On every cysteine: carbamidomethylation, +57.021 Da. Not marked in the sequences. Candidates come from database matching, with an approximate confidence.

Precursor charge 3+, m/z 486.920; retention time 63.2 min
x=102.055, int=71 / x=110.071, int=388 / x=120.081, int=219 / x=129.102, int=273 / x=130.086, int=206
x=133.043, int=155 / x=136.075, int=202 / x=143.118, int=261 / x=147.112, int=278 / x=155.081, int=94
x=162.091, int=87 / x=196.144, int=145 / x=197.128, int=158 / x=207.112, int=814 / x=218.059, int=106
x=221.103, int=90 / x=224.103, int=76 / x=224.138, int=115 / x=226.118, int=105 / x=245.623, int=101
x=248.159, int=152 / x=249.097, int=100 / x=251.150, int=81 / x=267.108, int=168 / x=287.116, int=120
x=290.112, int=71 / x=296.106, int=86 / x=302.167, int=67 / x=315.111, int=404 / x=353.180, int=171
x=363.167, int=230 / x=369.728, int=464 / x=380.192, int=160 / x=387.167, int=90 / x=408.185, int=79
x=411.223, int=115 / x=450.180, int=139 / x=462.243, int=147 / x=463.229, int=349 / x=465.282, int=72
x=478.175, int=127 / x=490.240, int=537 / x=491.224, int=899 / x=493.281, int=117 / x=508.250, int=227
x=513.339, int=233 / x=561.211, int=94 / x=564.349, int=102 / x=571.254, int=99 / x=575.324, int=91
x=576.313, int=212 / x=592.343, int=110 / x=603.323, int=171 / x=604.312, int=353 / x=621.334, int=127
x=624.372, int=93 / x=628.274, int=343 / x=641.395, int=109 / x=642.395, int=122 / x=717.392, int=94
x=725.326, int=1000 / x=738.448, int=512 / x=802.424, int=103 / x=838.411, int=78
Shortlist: {"QIEHLLPGCYTK": "secure"}
Formula: C65H103N17O19S
Cleavages seen: 8 of 11
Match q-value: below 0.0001
Protein match: SLC30A5_7 (MEDL_24828, A0A8S3RVP8)
Location: 292-303
Protein's organism: Mytilus edulis
Precursor neutral mass: 1457.738 Da
Interpreted peaks: Imm-E = 102.055, Imm-H = 110.071, y1-H2O = 129.102, y1-NH3 = 130.086, Imm-C(cam) = 133.043, Imm-Y = 136.075, y1 = 147.112, int PG = 155.081, int GC = 218.059, b2-H2O = 224.138, b4-H2O 2+ = 245.623, y2 = 248.159, int EH-H2O = 249.097, int HL = 251.150, int EH = 267.108, b5-H2O 2+ = 302.167, int PGC = 315.111, b3-H2O = 353.180, y6 2+ = 363.167, int IEH = 380.192, y3 = 411.223, int PGCY = 478.175, b4-H2O = 490.240, b4-NH3 = 491.224, b4 = 508.250, y4 = 571.254, b5-H2O = 603.323, b5-NH3 = 604.312, b5 = 621.334, y5 = 628.274, b6-NH3 = 717.392, y6 = 725.326, y7 = 838.411

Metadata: Species of origin: Mytilus edulis. Recorded for this sample: material: digestive gland mitochondria; extract: phosphoprotein enrichment; treatment: hypoxia-reoxygenation (10 min anoxia, 15 min reoxygenation). Proteins were cut into peptides with trypsin. Measured on Q Exactive.